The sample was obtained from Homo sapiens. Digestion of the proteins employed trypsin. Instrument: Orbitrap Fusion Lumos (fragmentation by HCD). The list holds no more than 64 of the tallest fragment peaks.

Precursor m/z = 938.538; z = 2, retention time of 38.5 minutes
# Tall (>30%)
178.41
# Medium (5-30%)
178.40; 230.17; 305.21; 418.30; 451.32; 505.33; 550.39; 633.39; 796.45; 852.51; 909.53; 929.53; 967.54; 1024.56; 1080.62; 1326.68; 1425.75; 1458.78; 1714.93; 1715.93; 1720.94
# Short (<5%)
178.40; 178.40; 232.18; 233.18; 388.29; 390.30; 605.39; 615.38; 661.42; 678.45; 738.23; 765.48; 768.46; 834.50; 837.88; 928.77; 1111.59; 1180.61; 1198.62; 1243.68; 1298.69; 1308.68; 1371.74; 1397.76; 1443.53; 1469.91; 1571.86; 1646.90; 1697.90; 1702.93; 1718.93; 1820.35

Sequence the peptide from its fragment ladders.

The precursor appears at m/z 938.538 with charge 2+; its neutral mass is 1875.061 Da.

Starting from water plus a proton (19.018), the y series reads from the C-terminus:
y1 451.32: +432.30 = K(+304.21)
y2 550.39: +99.07 = V
y3 678.45: +128.06 = Q
y4 765.48: +87.03 = S
y5 852.51: +87.03 = S
y6 967.54: +115.03 = D
y7 1080.62: +113.08 = L/I
y8 1243.68: +163.06 = Y
y9 1371.74: +128.06 = Q
y10 1458.78: +87.04 = S
Gap from the last y ion to MH+: 417.29 = L/I with the terminal +304.21

b ladder, starting at 1.007 for a proton, read from the N-terminus:
b1 418.30: +417.29 = L/I with the terminal +304.21
b2 505.33: +87.03 = S
b3 633.39: +128.06 = Q
b4 796.45: +163.06 = Y
b5 909.53: +113.08 = L/I
b6 1024.56: +115.03 = D
b7 1111.59: +87.03 = S
b8 1198.62: +87.03 = S
b9 1326.68: +128.06 = Q
b10 1425.75: +99.07 = V
Last b ion to whole peptide (MH+, less water): 432.31 = K(+304.21)

The spectrum matches (tmtpro)-LSQYLDSSQVK(tmtpro), whose calculated mass is 1875.060 Da. The mass differences alone cannot distinguish L from I.

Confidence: 99%
What each peak is:
305.21: cleaved tag
390.30: a1
418.30: b1
451.32: y1
505.33: b2
550.39: y2
605.39: a3
615.38: b3-H2O
633.39: b3
661.42: y3-NH3
678.45: y3
765.48: y4
768.46: a4
796.45: b4
834.50: y5-H2O
852.51: y5
909.53: b5
929.53: p-H2O^2+
967.54: y6
1024.56: b6
1080.62: y7
1111.59: b7
1180.61: b8-H2O
1198.62: b8
1243.68: y8
1298.69: a9
1308.68: b9-H2O
1326.68: b9
1371.74: y9
1397.76: a10
1425.75: b10
1458.78: y10